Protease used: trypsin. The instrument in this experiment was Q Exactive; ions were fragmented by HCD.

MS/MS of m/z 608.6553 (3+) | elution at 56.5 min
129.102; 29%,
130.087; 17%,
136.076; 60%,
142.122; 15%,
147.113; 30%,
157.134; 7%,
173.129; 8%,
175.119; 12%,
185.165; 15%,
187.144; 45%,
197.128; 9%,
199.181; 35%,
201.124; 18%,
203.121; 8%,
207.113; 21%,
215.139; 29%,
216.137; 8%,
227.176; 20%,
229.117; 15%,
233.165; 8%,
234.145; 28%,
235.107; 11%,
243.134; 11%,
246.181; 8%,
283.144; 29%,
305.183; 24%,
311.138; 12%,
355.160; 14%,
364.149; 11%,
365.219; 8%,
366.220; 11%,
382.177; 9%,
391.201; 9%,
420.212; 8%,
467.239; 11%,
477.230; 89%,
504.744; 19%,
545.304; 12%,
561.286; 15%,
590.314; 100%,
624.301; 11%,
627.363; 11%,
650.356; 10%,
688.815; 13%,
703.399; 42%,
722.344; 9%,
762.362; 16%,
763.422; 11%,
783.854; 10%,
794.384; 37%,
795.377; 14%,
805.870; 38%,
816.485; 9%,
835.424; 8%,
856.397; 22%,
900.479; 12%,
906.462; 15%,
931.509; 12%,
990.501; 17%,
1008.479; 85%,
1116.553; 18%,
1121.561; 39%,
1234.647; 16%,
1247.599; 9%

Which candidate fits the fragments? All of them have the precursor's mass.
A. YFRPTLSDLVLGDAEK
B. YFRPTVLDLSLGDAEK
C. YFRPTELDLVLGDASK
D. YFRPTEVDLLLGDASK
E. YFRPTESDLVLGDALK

D fits best.

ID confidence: 0.99
Marked peaks: 129.102 (y1-H2O), 130.087 (y1-NH3), 136.076 (Y immonium), 147.113 (y1), 199.181 (int(LL-CO)), 201.124 (int(EV-CO)), 216.137 (y2-H2O), 227.176 (int(LL)), 229.117 (int(EV)), 234.145 (y2), 283.144 (a2), 305.183 (y3), 311.138 (b2), 420.212 (y4), 467.239 (b3), 477.230 (y5), 504.744 (b8++), 561.286 (b9++), 590.314 (y6), 703.399 (y7), 794.384 (b6), 816.485 (y8), 931.509 (y9), 1008.479 (b8), 1121.561 (b9), 1234.647 (b10)